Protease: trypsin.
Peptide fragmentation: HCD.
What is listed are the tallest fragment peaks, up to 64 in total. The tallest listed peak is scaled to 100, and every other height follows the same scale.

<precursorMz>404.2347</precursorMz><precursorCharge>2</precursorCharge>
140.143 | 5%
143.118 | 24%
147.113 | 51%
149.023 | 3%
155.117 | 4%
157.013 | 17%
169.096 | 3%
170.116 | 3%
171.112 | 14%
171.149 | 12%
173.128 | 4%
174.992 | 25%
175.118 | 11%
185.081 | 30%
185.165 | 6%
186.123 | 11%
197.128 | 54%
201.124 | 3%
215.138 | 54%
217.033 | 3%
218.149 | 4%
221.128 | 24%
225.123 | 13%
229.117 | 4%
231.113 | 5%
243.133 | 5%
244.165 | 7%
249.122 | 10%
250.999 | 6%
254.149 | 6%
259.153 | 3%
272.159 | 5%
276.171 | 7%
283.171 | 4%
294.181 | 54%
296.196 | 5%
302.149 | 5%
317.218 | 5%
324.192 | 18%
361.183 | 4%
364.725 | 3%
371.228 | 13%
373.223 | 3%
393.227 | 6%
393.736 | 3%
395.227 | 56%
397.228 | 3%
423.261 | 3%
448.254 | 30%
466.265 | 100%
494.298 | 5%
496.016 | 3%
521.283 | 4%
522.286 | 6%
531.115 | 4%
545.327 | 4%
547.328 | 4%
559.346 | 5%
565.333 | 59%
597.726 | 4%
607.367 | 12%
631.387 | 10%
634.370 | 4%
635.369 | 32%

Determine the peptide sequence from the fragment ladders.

For precursor m/z 404.2347 and charge 2+: neutral mass 806.455 Da.

y ladder (C-terminus first), start = water + proton (19.018):
y1 147.113: +128.095 = K
y2 294.181: +147.068 = F
y3 395.227: +101.046 = T
y4 466.265: +71.038 = A
y5 565.333: +99.068 = V
Remainder from the last y ion to MH+: 242.13 = a gap consistent with E + L/I, or K + N

So far the sequence reads (242.13 Da)VATFK, with masses in place of the unread parts.

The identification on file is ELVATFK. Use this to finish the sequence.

242.13 = EL (calculated 242.127)
Total: 806.454 Da calculated, 806.455 Da from the precursor.

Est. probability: 0.98
Peak identities: 143.118 -> int VA-CO, 147.113 -> y1, 171.112 -> int VA, 215.138 -> a2, 221.128 -> int TF-CO, 225.123 -> b2-H2O, 231.113 -> int TF-H2O, 243.133 -> b2, 249.122 -> int TF, 254.149 -> int VAT-H2O, 272.159 -> int VAT, 276.171 -> y2-H2O, 283.171 -> y5^2, 294.181 -> y2, 324.192 -> b3-H2O, 395.227 -> y3, 448.254 -> y4-H2O, 466.265 -> y4, 547.328 -> y5-H2O, 565.333 -> y5